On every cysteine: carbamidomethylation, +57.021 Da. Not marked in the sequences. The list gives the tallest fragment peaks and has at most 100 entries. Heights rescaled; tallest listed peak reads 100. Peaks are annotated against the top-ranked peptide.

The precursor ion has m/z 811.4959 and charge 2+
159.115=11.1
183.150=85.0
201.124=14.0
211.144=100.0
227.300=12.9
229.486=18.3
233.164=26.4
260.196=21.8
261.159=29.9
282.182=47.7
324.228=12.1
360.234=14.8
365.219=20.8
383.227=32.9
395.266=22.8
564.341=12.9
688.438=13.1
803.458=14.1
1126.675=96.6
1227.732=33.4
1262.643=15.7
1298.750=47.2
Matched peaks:
  260.196 y2
  803.458 y7
  1126.675 y10
  1227.732 y11
  1298.750 y12
  211.144 b2
  324.228 b3
  395.266 b4
  688.438 b7-18
  183.150 a2
  201.124 SI internal
  282.182 PIA internal
  383.227 PIAT internal
Leading candidate: IPIATPILDDSIILK (0.90)
Formula: C76H132N16O22
Mass error: +4.3 ppm
Share of listed intensity explained: 77%
Bond coverage: 6 of 14
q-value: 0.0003
Observed mass: 1620.977 Da
Order not fixed by the main ion series: I1-P2, P6-L8, D9-I13, L14-K15

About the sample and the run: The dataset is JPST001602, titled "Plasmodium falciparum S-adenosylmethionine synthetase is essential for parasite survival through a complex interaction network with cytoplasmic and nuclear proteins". Experimental condition: organism: Plasmodium falciparum; strain: NF54; extract: streptavidin pull-down of biotinylated proteins; method: nanoLC-MS/MS Orbitrap Exploris 480 DDA positive mode. Peptides were produced with trypsin as the protease. The fragments were produced by HCD.